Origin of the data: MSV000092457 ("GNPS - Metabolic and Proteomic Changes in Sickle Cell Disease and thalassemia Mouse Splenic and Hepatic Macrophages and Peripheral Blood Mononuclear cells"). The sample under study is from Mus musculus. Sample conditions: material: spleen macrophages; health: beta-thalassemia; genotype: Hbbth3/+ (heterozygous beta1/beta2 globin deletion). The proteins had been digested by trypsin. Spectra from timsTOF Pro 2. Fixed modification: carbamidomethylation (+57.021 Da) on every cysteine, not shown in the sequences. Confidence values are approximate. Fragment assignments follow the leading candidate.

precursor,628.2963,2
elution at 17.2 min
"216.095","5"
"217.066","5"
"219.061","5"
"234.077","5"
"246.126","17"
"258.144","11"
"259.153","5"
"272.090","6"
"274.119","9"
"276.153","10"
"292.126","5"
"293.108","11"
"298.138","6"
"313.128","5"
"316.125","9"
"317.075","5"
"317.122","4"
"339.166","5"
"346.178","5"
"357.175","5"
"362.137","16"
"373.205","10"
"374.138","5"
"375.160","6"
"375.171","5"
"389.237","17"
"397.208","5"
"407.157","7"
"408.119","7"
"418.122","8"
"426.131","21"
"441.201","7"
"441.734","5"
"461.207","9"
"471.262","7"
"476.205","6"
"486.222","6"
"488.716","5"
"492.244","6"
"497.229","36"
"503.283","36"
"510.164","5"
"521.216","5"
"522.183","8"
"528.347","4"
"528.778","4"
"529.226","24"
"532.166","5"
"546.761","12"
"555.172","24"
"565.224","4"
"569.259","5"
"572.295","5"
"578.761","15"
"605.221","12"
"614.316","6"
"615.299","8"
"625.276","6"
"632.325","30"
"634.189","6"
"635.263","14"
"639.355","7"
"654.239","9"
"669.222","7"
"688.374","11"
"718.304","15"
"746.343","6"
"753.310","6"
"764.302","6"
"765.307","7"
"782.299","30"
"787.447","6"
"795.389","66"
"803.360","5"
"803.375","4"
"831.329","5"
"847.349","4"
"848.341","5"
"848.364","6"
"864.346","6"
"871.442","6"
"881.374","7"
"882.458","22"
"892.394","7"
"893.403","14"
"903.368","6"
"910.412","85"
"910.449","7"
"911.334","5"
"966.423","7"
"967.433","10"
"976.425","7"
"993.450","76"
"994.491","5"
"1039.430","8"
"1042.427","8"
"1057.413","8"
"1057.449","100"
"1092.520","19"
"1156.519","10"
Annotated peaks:
| m/z | ion |
|---|---|
| 258.144 | y2-H2O |
| 276.153 | y2 |
| 339.166 | int. ENL-H2O |
| 346.178 | b3 |
| 357.175 | int. ENL |
| 362.137 | int. VM(ox)D |
| 389.237 | y3 |
| 397.208 | b4-CH4SO |
| 407.157 | int. YEN |
| 426.131 | int. M(ox)DY |
| 461.207 | b4 |
| 486.222 | int. ENLE |
| 497.229 | y8-CH4SO²⁺ |
| 503.283 | y4 |
| 522.183 | int. DYEN |
| 529.226 | y8²⁺ |
| 546.761 | y9-CH4SO²⁺ |
| 555.172 | int. M(ox)DYE |
| 578.761 | y9²⁺ |
| 614.316 | y5-H2O |
| 615.299 | y5-NH3 |
| 632.325 | y5 |
| 753.310 | b6 |
| 795.389 | y6 |
| 803.360 | b7-CH4SO |
| 892.394 | y7-H2O |
| 893.403 | y7-NH3 |
| 910.412 | y7 |
| 993.450 | y8-CH4SO |
| 1039.430 | y8-H2O |
| 1057.449 | y8 |
| 1092.520 | y9-CH4SO |
| 1156.519 | y9 |
Sequences that fit:
1. VVM(ox)DYENLEK, probability 0.99
Precursor error: -1.7 ppm; Explained intensity: 60%; Observed mass: 1254.578 Da